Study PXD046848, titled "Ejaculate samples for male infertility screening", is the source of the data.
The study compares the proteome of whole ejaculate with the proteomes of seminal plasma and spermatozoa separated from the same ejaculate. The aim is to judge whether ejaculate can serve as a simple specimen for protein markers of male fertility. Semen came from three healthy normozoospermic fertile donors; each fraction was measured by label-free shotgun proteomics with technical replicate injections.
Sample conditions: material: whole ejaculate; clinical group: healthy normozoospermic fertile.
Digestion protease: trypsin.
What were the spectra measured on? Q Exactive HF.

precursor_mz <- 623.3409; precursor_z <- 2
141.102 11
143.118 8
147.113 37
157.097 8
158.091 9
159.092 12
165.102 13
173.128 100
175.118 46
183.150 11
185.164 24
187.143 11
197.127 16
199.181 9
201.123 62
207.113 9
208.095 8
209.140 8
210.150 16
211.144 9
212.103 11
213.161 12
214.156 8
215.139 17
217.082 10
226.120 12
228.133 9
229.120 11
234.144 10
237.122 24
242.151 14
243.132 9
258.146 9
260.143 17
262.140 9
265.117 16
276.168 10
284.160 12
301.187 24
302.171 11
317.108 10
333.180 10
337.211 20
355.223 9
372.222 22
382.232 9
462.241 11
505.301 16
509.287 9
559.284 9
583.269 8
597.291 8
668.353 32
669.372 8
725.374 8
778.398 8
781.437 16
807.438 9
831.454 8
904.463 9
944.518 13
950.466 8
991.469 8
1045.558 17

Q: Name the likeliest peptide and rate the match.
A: SLTYIYTGLSK, high

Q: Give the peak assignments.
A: {"147.113": "y1", "234.144": "y2", "505.301": "y5", "668.353": "y6", "781.437": "y7", "944.518": "y8", "1045.558": "y9", "201.123": "b2", "302.171": "b3", "284.160": "b3-H2O", "173.128": "a2", "258.146": "internal GLS"}

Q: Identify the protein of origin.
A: Zinc-alpha-2-glycoprotein (AZGP1, P25311), residues 29 to 39.

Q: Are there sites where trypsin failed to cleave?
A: The peptide contains none.

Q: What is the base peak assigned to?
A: The identity of the m/z 173.128 peak is a2: the first 2 residues (SL), charge 1+, minus CO.